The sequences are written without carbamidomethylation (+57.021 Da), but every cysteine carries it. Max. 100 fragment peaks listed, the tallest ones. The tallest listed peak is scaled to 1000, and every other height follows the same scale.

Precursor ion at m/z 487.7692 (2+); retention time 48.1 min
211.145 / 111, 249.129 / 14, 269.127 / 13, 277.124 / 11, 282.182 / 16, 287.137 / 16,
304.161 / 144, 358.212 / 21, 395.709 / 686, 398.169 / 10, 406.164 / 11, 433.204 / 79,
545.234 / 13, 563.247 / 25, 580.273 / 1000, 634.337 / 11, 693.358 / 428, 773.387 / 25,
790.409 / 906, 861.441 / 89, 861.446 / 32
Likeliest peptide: IAPIFEER 0.99
Elemental formula: C45H71N11O13
Calculated mass: 973.5233 Da
Matched intensity: 96%
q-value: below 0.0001
Order not shown by the fragments: E7-R8
Annotation:
ion	m/z
internal PI	211.145
b3	282.182
y2-NH3	287.137
y2	304.161
internal PIF	358.212
y6^2	395.709
internal FEE	406.164
y3	433.204
y4-NH3	563.247
y4	580.273
y5	693.358
y6-NH3	773.387
y6	790.409
y7	861.446

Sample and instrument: The sample was prepared from Oncorhynchus mykiss. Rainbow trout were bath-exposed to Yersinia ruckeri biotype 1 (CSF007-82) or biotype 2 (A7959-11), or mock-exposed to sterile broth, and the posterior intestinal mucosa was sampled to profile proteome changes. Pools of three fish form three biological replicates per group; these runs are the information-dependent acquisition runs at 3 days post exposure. The sample: material: posterior intestinal mucosa; treatment: Yersinia ruckeri biotype 2 (A7959-11) bath exposure; time: 3 days post exposure; extract: FASP tryptic digest. Proteins were subjected to digestion with trypsin. The instrument used was TripleTOF 5600.